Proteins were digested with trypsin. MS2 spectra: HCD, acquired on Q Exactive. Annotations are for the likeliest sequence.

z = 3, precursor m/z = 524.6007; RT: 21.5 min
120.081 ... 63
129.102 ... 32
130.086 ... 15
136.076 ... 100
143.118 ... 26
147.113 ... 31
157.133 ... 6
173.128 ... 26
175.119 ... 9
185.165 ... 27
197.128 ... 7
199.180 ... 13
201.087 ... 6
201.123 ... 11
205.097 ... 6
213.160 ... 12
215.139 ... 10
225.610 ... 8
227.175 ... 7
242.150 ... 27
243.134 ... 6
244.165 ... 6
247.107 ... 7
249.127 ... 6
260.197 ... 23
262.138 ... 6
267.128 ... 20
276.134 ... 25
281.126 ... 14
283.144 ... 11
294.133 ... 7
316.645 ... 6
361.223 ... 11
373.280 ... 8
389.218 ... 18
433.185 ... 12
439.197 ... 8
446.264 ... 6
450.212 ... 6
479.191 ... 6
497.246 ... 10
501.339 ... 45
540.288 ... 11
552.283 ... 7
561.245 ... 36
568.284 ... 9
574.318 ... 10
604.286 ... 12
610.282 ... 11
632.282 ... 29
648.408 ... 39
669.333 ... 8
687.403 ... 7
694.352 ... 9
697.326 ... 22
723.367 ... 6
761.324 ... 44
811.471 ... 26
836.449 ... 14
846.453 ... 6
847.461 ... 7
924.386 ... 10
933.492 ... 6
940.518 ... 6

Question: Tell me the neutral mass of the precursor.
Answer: 1570.780 Da, which is the difference m/z − 1.00728 multiplied by 3.

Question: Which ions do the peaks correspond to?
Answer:
  147.113 y1 +K
  260.197 y2 +I
  373.280 y3 +L
  501.339 y5 +GA
  648.408 y6 +F
  811.471 y7 +Y
  940.518 y8 +E
  433.185 b3 +M(+15.99)RE
  561.245 b4 +Q
  281.126 b4++
  632.282 b5 +A
  316.645 b5++
  761.324 b6 +E
  924.386 b7 +Y
  129.102 y1-H2O
  130.086 y1-NH3
  497.246 b4-CH4SO
  568.284 b5-CH4SO
  697.326 b6-CH4SO
  604.286 a5
  199.180 internal LI-CO
  201.087 internal AE
  205.097 internal FG
  227.175 internal LI
  242.150 internal GAL
  276.134 internal FGA
  389.218 internal FGAL
  439.197 internal YFGA
  120.081 F immonium
  136.076 Y immonium

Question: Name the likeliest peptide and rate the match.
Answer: M(+15.99)REQAEYFGALIK
Probability: 0.99

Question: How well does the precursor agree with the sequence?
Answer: The error is -0.7 ppm, given a calculated m/z of 524.6011.

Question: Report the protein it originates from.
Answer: Thioredoxin reductase (trxB1, B5Y741, Coprothermobacter proteolyticus), residues 67 to 79.

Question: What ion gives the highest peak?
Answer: That's Y immonium at m/z 136.076, in other words the immonium ion of tyrosine.